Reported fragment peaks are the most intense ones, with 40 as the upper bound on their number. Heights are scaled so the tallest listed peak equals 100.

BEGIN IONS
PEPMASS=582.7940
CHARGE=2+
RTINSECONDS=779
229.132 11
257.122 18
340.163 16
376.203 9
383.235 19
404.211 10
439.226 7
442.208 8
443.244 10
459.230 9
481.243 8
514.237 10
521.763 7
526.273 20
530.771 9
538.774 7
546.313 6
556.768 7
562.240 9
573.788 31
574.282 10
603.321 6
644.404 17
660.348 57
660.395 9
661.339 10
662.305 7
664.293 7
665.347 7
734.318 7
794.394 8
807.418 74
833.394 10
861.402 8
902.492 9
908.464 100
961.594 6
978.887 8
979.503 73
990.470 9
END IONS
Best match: NAATFGGYHVK
Confidence: 99%
PTMs: none; Chemical formula: C53H77N15O15; Share of listed intensity explained: 65%; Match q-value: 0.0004; From protein: Ubiquinol--cytochrome-c reductase subunit 10 (DAPK24_021750, A0AAV5R2U8); Measured neutral mass: 1163.573 Da
Annotated peaks: {"229.132": "a3+", "257.122": "b3+", "340.163": "b4-H2O+", "383.235": "y3+", "404.211": "y7++", "481.243": "y9-H2O++", "546.313": "y4+", "573.788": "prec-H2O++", "574.282": "prec-NH3++", "603.321": "y5+", "660.348": "y6+", "807.418": "y7+", "908.464": "y8+", "979.503": "y9+"}

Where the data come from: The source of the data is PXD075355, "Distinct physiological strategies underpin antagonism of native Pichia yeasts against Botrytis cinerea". The study's record names Pichia kudriavzevii and Pichia kluyveri. Recorded for this sample: material: cells from culture; treatment: mono-culture. Proteins were subjected to digestion with trypsin. MS used: timsTOF Pro.